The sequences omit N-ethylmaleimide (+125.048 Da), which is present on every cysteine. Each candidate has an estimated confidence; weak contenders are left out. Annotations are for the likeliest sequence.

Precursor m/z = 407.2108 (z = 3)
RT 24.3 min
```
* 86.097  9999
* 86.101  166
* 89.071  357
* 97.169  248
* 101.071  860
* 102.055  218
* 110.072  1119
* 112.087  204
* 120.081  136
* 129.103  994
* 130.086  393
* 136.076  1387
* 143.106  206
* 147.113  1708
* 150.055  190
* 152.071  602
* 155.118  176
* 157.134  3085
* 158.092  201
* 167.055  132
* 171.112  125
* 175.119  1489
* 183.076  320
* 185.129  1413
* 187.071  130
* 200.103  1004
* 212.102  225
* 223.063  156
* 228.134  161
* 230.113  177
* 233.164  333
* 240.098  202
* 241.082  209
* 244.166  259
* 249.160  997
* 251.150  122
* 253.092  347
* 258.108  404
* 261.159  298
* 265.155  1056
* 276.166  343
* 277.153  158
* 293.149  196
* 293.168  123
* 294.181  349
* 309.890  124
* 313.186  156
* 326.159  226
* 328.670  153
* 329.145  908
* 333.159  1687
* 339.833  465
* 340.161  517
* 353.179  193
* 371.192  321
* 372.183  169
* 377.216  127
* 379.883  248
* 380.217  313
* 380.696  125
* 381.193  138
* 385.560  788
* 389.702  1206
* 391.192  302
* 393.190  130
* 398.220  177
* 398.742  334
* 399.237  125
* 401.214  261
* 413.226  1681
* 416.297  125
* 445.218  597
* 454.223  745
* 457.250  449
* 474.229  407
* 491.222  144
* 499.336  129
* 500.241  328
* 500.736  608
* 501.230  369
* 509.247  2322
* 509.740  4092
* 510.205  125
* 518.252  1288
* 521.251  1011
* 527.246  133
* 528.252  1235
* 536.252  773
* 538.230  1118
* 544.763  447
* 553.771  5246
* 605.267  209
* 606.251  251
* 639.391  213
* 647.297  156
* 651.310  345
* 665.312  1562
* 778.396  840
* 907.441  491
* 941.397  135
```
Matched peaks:
86.10,imm L/I
553.77,y9²⁺
509.74,y8-NH3²⁺
157.13,a2
509.25,y8-H2O²⁺
333.16,y5²⁺
413.23,y3
665.31,y5
175.12,y1
185.13,b2
518.25,y8²⁺
528.25,y4
389.70,y6²⁺
110.07,imm H
200.10,int(AQ)
329.15,int(AQE)
101.07,imm Q
778.40,y6
454.22,y7²⁺
445.22,y7-H2O²⁺
907.44,y7
544.76,y9-H2O²⁺
258.11,int(QE)
253.09,int(HD)
276.17,y2
371.19,int(QEL)
102.06,imm E
112.09,imm R-NH3
240.10,int(QE-H2O)
158.09,y1-NH3
353.18,int(QEL-H2O)
230.11,int(QE-CO)
313.19,b3
647.30,y5-H2O
380.70,y6-H2O²⁺
251.15,int(LH)
Assignment: LAQELHDHTR (high)
Modified residues: none
Calculated monoisotopic mass: 1218.6105 Da
Precursor error: +0.0 ppm
Explained intensity: 67%
Protein match: Replication factor C subunit 1 (Gnf1, P35600)
Residues: 802-811
Protein's organism: Drosophila melanogaster
Precursor neutral mass: 1218.611 Da

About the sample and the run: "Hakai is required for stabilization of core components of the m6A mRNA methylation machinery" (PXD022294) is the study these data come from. In terms of species, the sample is from Drosophila melanogaster. The sample: strain: S2R+; material: cells; genotype: control knockdown (lacZ dsRNA). Proteins were subjected to digestion with trypsin. Instrument: Q Exactive Plus (fragmentation by HCD).